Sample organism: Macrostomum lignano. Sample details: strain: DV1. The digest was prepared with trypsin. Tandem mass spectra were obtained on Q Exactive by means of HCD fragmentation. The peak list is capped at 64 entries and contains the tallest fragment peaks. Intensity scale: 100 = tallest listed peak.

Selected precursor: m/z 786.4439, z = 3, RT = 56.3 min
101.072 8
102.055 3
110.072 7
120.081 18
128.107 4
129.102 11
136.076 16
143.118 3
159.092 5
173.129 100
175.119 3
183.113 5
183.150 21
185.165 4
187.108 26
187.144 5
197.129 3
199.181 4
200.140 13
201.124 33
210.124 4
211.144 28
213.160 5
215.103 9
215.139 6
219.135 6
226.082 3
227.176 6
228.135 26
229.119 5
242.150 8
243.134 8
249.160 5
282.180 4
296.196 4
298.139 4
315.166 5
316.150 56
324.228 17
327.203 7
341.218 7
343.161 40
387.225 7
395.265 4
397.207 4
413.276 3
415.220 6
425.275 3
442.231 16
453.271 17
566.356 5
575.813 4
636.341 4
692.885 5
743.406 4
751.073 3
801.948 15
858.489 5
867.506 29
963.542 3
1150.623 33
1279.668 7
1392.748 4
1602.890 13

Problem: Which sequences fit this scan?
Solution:
  SIDVQVLPLLEPADHREIITV | 0.99

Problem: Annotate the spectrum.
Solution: y2 at 219.135, y7 at 867.506, y10 at 1150.623, y10^2 at 575.813, y11 at 1279.668, y12 at 1392.748, y14 at 1602.890, y14^2 at 801.948, y15^2 at 858.489, b2 at 201.124, b3 at 316.150, b4 at 415.220, y17-17^2 at 963.542, b2-18 at 183.113, b3-18 at 298.139, b4-18 at 397.207, a2 at 173.129, a4 at 387.225, int(LP-28) at 183.150, int(VL-28) at 185.165, int(DV-28) at 187.108, int(IT-28) at 187.144, int(IT-18) at 197.129, int(LL-28) at 199.181, int(VQ-28) at 200.140, int(LP) at 211.144, int(VL) at 213.160, int(DV) at 215.103, int(IT) at 215.139, int(LL) at 227.176, int(VQ) at 228.135, int(ID) at 229.119, int(LE) at 243.134, int(LPL) at 324.228, int(VQV) at 327.203, int(QVL) at 341.218, int(DVQ) at 343.161, int(DVQV) at 442.231, int(PLLE) at 453.271, imm(Q) at 101.072, imm(E) at 102.055, imm(H) at 110.072

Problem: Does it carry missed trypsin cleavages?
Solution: Cleavage did not occur after R16; the total is 1.

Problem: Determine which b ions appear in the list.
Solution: b2, b3 and b4.